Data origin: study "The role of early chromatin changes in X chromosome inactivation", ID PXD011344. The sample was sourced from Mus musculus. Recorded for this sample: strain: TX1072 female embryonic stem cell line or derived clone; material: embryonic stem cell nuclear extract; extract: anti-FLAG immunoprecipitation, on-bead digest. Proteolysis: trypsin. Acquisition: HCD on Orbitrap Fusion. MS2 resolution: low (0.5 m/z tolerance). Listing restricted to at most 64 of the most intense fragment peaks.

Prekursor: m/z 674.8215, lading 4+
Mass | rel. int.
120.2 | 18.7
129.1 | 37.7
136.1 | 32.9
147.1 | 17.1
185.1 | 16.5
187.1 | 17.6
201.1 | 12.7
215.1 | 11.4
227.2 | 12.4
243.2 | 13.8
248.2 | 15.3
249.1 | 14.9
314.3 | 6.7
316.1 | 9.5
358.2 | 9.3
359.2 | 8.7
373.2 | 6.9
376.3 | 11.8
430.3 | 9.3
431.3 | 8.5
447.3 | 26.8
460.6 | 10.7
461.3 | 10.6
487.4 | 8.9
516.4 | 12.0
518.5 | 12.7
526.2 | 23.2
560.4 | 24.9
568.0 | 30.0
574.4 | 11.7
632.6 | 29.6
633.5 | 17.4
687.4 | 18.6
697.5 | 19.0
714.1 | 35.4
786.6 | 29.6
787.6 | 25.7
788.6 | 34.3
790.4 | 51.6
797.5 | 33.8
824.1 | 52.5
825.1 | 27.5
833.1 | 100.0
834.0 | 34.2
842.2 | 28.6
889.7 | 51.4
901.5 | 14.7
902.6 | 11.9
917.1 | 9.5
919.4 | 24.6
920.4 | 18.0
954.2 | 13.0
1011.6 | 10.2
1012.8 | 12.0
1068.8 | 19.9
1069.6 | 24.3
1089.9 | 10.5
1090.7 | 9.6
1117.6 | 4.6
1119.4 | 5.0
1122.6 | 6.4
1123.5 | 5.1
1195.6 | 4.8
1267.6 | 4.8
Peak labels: 147.1 y1+ +K | 248.2 y2+ +T | 376.3 y3+ +Q | 447.3 y4+ +A | 560.4 y5+ +L | 790.4 y7+ +DD | 919.4 y8+ +E | 1012.8 y18++ | 697.5 b11++ | 797.5 b13++ +IS | 833.1 b14++ +A | 889.7 b15++ +L | 954.2 b16++ +E | 1011.6 b17++ +D | 129.1 y1-H2O+ | 358.2 y3-H2O+ | 430.3 y4-NH3+ | 901.5 y8-H2O+ | 788.6 b13-H2O++ | 824.1 b14-H2O++ | 120.2 immonium F | 136.1 immonium Y | 920.4 y8+ isotope
Sequence: FEMQHSEGYRQISALEDDLAQTK
Certainty: near certain, 99%
PTMs: none
Molecular formula: C115H178N32O41S
Error: +0.8 ppm
Explained intensity: 51%
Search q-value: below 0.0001
Species: Mus musculus
Measured neutral mass: 2695.257 Da
Residues whose order the peaks leave open: F1-H5, S6-Q11, I12-S13